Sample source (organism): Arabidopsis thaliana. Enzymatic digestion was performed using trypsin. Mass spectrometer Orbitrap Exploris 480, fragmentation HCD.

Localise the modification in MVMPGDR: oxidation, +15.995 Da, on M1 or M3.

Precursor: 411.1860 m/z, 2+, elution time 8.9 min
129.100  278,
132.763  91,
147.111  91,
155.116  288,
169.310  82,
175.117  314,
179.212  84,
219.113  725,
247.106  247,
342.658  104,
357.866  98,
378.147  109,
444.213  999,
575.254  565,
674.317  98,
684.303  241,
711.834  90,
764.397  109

M1, not M3, is consistent with b2 at 247.106, y5 at 575.254 and y6 at 674.317. Site: M1. Peptide: M[+15.9949]VMPGDR.

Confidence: firm
Annotation: 175.117 is y1 | 219.113 is a2 | 247.106 is b2 | 378.147 is b3 | 444.213 is y4 | 575.254 is y5 | 674.317 is y6